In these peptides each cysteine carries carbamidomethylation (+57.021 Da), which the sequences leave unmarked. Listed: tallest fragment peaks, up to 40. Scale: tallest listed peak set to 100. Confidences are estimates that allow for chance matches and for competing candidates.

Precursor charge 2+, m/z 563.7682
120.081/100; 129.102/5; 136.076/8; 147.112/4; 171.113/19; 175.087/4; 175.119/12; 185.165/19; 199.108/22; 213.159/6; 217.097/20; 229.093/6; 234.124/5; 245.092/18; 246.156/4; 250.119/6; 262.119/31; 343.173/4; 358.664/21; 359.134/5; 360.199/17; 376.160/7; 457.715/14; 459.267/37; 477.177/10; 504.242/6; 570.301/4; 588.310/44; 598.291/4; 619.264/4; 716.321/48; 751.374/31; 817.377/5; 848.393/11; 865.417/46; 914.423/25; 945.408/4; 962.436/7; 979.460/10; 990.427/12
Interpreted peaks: [(175.119, "y1"), (246.156, "y2"), (360.199, "y3"), (459.267, "y4"), (588.310, "y5"), (751.374, "y6"), (865.417, "y7"), (979.460, "y8"), (262.119, "b2"), (376.160, "b3"), (343.173, "y3-17"), (570.301, "y5-18"), (848.393, "y7-17"), (962.436, "y8-17"), (245.092, "b2-17"), (359.134, "b3-17"), (234.124, "a2"), (229.093, "int. NN"), (120.081, "imm(F)"), (136.076, "imm(Y)")]
Ranked matches:
1) FNNYEVNAR	99%
Molecular formula: C49H71N15O16; Precursor mass error: +1.4 ppm; Backbone bonds with an ion: 8 of 8; Protein match: Gram-negative porin family protein (C7S16_1686, A0AAW9D3M1); Location: 284-292; Species: Burkholderia thailandensis; Precursor neutral mass: 1125.522 Da; Order taken from the database: none

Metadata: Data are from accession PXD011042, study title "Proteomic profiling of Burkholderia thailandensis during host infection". The study covers Homo sapiens and Burkholderia thailandensis. Click reaction with biotin-alkyne and streptavidin enrichment; short SDS-PAGE lane cut into 10 bands, in-gel trypsin digestion; nanoLC C18 coupled to Q Exactive, data-dependent top-15, label-free spectral counting. The sample: extract: total lysate (input); fraction: gel band 9. The protease here was trypsin. These spectra were measured on Q Exactive.